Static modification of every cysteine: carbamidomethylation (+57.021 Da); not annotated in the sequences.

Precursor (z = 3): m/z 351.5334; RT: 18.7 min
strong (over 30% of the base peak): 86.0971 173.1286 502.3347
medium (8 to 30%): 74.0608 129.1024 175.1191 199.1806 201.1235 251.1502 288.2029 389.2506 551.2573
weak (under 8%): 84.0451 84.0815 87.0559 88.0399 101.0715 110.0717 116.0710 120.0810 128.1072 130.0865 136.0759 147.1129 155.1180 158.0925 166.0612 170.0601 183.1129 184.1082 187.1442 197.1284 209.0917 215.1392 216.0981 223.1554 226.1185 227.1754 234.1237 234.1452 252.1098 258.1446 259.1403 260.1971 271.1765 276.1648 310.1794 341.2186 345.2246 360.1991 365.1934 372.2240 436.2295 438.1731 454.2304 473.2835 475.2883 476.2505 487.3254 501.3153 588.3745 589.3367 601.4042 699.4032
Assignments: y1 +R (175.1191) | y2 +L (288.2029) | y3 +T (389.2506) | y4 +I (502.3347) | b2 +IH (251.1502) | b3 +N (365.1934) | b4 +A (436.2295) | b5 +D (551.2573) | y1-17 (158.0925) | y2-17 (271.1765) | y3-17 (372.2240) | a2 (223.1554) | int. IT-28 (187.1442) | int. IT-18 (197.1284) | int. IT (215.1392) | int. HN (252.1098) | int. HNAD (438.1731) | immonium T (74.0608) | immonium L/I (86.0971) | immonium N (87.0559) | immonium D (88.0399) | immonium H (110.0717)
Proposed peptides:
  IHNADITLR 0.99
Chemical formula: C45H77N15O14
Error: +0.9 ppm
Bond coverage: 7 of 8
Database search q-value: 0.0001
Observed mass: 1051.578 Da

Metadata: Protein digestion was performed with trypsin. Method used for fragmentation: HCD.